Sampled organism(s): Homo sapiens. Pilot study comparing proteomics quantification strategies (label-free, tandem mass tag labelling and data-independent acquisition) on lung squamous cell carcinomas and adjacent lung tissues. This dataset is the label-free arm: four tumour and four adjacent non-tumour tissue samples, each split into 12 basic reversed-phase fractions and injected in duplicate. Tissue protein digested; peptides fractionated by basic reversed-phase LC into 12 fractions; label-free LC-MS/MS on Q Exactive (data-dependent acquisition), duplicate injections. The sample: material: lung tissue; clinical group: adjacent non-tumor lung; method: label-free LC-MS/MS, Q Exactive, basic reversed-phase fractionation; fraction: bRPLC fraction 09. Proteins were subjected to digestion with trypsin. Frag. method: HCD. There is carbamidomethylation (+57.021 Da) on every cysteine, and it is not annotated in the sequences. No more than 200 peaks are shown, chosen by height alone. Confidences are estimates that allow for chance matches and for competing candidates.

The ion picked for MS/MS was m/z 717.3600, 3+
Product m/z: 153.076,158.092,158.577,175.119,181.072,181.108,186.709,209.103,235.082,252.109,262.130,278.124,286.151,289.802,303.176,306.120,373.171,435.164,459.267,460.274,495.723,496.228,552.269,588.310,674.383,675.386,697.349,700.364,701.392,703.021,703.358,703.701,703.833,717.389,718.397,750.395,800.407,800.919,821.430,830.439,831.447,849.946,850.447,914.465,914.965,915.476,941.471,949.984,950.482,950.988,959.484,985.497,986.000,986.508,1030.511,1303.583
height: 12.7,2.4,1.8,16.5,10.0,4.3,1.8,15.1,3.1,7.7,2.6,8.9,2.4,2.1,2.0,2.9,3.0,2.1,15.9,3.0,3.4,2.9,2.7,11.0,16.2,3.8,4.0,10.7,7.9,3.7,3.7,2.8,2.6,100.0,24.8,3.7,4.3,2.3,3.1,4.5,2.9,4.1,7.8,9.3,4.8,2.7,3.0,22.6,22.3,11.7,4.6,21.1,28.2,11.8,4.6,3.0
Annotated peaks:
175.119 → y1
303.176 → y3
459.267 → y5
588.310 → y6
701.392 → y7
830.439 → y8
959.484 → y9
1030.511 → y10
800.407 → y15++
849.946 → y16++
914.465 → y17++
949.984 → y18++
985.497 → y19++
181.072 → b1
252.109 → b2
158.092 → y1-NH3
286.151 → y3-NH3
941.471 → y9-H2O
495.723 → b9-NH3++
552.269 → b10-NH3++
1303.583 → b12-NH3
153.076 → a1
460.274 → y5 isotope
496.228 → b9-NH3++ isotope
831.447 → y8 isotope
850.447 → y16++ isotope
914.965 → y17++ isotope
950.482 → y18++ isotope
950.988 → y18++ 2nd isotope
986.000 → y19++ isotope
986.508 → y19++ 2nd isotope
Match: (carb)-HAAEVARDNLAEELEGVAGR, high, 99%
Modifications: carbamylation on the N-terminus; Molecular formula: C88H144N30O33; Monoisotopic mass: 2149.0512 Da; Error: +3.2 ppm; Matched intensity: 54%; Bonds covered: 13 of 19; Source protein: Nestin (NES, P48681); Neutral mass: 2149.058 Da